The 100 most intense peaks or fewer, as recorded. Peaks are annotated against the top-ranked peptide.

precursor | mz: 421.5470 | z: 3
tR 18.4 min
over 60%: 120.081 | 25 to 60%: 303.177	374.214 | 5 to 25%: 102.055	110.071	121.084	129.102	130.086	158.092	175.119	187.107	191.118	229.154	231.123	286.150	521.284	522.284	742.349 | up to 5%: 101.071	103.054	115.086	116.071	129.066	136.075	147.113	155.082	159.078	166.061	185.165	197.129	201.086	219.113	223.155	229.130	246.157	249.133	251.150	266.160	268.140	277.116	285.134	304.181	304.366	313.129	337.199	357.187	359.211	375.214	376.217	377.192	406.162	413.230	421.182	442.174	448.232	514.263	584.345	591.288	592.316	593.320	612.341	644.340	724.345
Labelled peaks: int AG-CO 101.071 | immonium E 102.055 | immonium H 110.071 | immonium F 120.081 | immonium F iso1 121.084 | int AG 129.066 | y1-NH3 158.092 | y1 175.119 | int AF-CO 191.118 | int EA 201.086 | int AF 219.113 | y2-NH3 229.130 | y2 246.157 | b2-NH3 249.133 | b2 266.160 | int FE 277.116 | int HF 285.134 | y3-NH3 286.150 | y3 303.177 | y3 iso1 304.181 | y4-NH3 357.187 | y4 374.214 | y4 iso1 375.214 | int FEE 406.162 | b3 413.230 | y5 521.284 | y5 iso1 522.284 | y6 592.316 | y6 iso1 593.320 | b6-H2O 724.345 | b6 742.349
Peptide matches:
#1 KHFEEAFAGAR (0.99)
Elemental formula: C57H83N17O16; Calculated monoisotopic mass: 1261.6204 Da; Share of listed intensity explained: 77%; Cleavages seen: 8 of 10; Protein match: AAA+ ATPase domain-containing protein (PCOR1329_LOCUS28805, A0ABN9SFF3); Neutral mass: 1261.619 Da

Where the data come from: Derived from Prorocentrum donghaiense. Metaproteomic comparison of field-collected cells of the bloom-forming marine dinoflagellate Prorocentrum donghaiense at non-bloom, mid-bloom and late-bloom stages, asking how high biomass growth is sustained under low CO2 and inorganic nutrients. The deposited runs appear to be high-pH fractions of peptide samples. Trypsin digestion, Strata-X C18 desalting, high-pH reversed-phase fractionation into 10 fractions, each analysed twice by nano-LC-MS/MS on a Q Exactive HF, data-dependent top-30 acquisition, label-free. Sample details: material: cells (field phytoplankton); setting: coastal sea, dinoflagellate bloom area; extract: tryptic peptides, high-pH reversed-phase fraction. Proteins were subjected to digestion with trypsin. Setup: Q Exactive HF, HCD.